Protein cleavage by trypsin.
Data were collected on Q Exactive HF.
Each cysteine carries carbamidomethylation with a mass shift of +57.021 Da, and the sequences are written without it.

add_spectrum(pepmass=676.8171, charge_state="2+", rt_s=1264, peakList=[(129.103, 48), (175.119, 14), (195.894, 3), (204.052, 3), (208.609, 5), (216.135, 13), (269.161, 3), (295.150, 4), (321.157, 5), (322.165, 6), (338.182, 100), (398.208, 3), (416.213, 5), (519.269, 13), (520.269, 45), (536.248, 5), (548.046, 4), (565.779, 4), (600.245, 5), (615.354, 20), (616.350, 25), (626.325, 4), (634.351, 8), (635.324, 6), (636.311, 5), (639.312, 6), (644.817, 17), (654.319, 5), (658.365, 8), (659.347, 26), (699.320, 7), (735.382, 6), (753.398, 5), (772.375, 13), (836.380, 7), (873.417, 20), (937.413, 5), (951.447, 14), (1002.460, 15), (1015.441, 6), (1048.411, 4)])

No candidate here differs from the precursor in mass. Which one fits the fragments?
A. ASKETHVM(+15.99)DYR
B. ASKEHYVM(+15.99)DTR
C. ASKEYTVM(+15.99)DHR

A = ASKETHVM(+15.99)DYR. Looking at matched b and y ions, we get 10 for A, 3 for B and 3 for C.

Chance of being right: 0.99
What each peak is: y2 (338.182), y7-CH4SO (873.417), p-CH4SO^2+ (644.817), y8-CH4SO (1002.460), b9-CH4SO (951.447), y1 (175.119), y6-CH4SO (772.375), y5 (699.320), y6 (836.380), b9 (1015.441), b7-H2O (735.382), b4 (416.213), y4-CH4SO (536.248), y2-NH3 (321.157), b6-H2O (636.311), b7 (753.398), b6 (654.319), y4 (600.245), y7 (937.413), a6 (626.325), b4-H2O (398.208), b3-H2O (269.161)